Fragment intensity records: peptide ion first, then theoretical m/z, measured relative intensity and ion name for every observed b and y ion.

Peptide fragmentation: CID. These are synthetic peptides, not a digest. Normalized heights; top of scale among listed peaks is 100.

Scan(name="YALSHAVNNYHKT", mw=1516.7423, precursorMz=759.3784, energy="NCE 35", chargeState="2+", mzs=[235.108, 248.160, 385.219, 542.270, 548.283, 572.283, 585.786, 635.802, 642.328, 643.320, 662.326, 677.847, 699.849, 742.388, 776.369, 856.431, 875.437, 946.474, 970.474, 1083.533, 1133.537, 1170.565, 1270.596], intensities=[1, 3, 3, 4, 2, 5, 8, 11, 10, 10, 4, 4, 100, 10, 7, 4, 10, 13, 5, 8, 13, 4, 12], annotation=["b2+", "y2+", "y3+", "y9++", "y4+", "b5+", "y10++", "b11++", "y11++", "b6+", "y5+", "y12++", "b12++", "b7+", "y6+", "b8+", "y7+", "y8+", "b9+", "y9+", "b10+", "y10+", "b11+"])

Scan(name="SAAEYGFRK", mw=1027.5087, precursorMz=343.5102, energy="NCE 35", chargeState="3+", mzs=[159.076, 335.687, 400.208, 435.727, 450.282, 471.246], intensities=[9, 5, 3, 100, 5, 7], annotation=["b2+", "y5++", "y6++", "y7++", "y3+", "y8++"])

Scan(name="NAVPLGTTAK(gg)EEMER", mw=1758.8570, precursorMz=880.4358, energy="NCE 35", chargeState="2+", mzs=[285.156, 564.245, 633.293, 653.362, 663.338, 689.835, 693.287, 728.859, 738.362, 754.409, 787.896, 793.380, 823.414, 825.446, 935.425, 1006.462, 1067.584, 1107.510, 1196.627, 1208.558, 1265.579, 1325.670, 1378.663, 1475.716], intensities=[4, 3, 2, 2, 1, 4, 5, 3, 100, 2, 13, 2, 8, 2, 4, 3, 2, 3, 2, 2, 4, 1, 1, 24], annotation=["b3+", "y4+", "y10++", "b7+", "b12++", "y11++", "y5+", "b13++", "y12++", "b8+", "y13++", "b14++", "y14++", "b9+", "y6+", "y7+", "b10+", "y8+", "b11+", "y9+", "y10+", "b12+", "y11+", "y12+"])

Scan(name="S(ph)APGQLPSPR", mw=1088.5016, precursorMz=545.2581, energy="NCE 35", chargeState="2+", mzs=[175.119, 239.043, 272.172, 336.096, 359.204, 393.117, 426.240, 456.257, 461.759, 521.176, 569.341, 634.260, 697.399, 731.312, 754.421, 818.344, 851.473], intensities=[2, 2, 7, 1, 4, 2, 100, 34, 1, 8, 25, 12, 3, 2, 4, 2, 4], annotation=["y1+", "b2+", "y2+", "b3+", "y3+", "b4+", "y8++", "y4+", "y9++", "b5+", "y5+", "b6+", "y6+", "b7+", "y7+", "b8+", "y8+"])

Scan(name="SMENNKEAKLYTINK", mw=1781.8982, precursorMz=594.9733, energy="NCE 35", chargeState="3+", mzs=[219.080, 261.156, 348.122, 374.240, 462.165, 475.287, 475.787, 516.743, 540.308, 573.285, 576.208, 638.351, 654.816, 661.377, 704.303, 705.340, 718.399, 751.435, 761.882, 782.920, 818.904, 848.440, 904.383, 1032.478], intensities=[6, 4, 3, 3, 2, 17, 3, 15, 2, 25, 14, 35, 10, 5, 1, 5, 24, 24, 6, 100, 4, 1, 1, 1], annotation=["b2+", "y2+", "b3+", "y3+", "b4+", "y4+", "y8++", "b9++", "y9++", "b10++", "b5+", "y5+", "b11++", "y11++", "b6+", "b12++", "y12++", "y6+", "b13++", "y13++", "b14++", "y14++", "b8+", "b9+"])

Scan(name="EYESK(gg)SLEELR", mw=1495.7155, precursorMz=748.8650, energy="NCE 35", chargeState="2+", mzs=[288.203, 293.113, 330.190, 376.167, 417.246, 422.156, 494.775, 509.188, 538.291, 546.288, 602.812, 605.267, 659.372, 684.344, 746.404, 751.326, 838.358, 951.442, 988.542, 1075.574, 1080.484, 1204.617, 1209.527, 1322.611], intensities=[76, 6, 11, 4, 91, 7, 15, 5, 64, 100, 32, 2, 78, 28, 3, 1, 7, 16, 39, 69, 19, 20, 12, 20], annotation=["y2+", "b2+", "y5++", "b5++", "y3+", "b3+", "y7++", "b4+", "y8++", "y4+", "y9++", "b9++", "y5+", "y10++", "y6+", "b5+", "b6+", "b7+", "y7+", "y8+", "b8+", "y9+", "b9+", "b10+"])